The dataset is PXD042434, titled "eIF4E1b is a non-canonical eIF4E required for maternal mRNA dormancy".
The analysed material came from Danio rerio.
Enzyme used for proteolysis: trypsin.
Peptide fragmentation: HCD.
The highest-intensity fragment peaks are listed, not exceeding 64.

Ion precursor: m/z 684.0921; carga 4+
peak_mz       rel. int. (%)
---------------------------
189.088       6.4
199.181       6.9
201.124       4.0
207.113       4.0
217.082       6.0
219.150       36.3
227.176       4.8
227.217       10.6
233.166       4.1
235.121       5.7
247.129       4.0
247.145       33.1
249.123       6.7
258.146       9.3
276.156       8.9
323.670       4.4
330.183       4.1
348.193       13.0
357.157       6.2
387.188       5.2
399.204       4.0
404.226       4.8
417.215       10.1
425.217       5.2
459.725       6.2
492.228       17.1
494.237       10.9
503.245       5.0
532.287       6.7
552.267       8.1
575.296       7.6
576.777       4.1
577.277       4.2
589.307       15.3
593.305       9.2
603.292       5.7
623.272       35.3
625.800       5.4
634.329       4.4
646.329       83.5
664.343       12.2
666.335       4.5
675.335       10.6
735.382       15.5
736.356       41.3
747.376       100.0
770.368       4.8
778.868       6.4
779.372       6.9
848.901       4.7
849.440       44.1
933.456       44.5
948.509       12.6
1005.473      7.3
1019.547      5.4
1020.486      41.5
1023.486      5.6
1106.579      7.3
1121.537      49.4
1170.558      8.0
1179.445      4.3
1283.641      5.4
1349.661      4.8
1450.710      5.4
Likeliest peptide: PHGTVTAANSSFLTDGASAVLIMSEEK
Est. probability: 99%
Explained intensity: 54%
Cleavages seen: 18 of 26
Organism: Danio rerio
Interpreted peaks:
- 189.088: internal-TD-CO
- 199.181: internal-LI-CO
- 201.124: internal-TV
- 217.082: internal-TD
- 227.176: internal-LI
- 235.121: b2
- 258.146: y2-H2O
- 276.156: y2
- 323.670: b7-H2O^2+
- 330.183: internal-SFL-H2O
- 348.193: internal-SFL
- 387.188: y3-H2O
- 425.217: b9^2+
- 459.725: b10-H2O^2+
- 492.228: y4
- 503.245: b11-H2O^2+
- 575.296: b6-H2O
- 576.777: b12-H2O^2+
- 577.277: b12-H2O^2+ 13C
- 589.307: y11^2+
- 593.305: b6
- 623.272: y5
- 646.329: b7-H2O
- 664.343: b7
- 666.335: y13-H2O^2+
- 675.335: y13^2+
- 735.382: b8
- 736.356: y6
- 778.868: b16^2+
- 779.372: b16^2+ 13C
- 848.901: b18-H2O^2+
- 849.440: y7
- 948.509: y8
- 1005.473: b11-H2O
- 1019.547: y9
- 1023.486: b11
- 1106.579: y10
- 1170.558: b12
- 1283.641: b13
- 1349.661: y13
- 1450.710: y14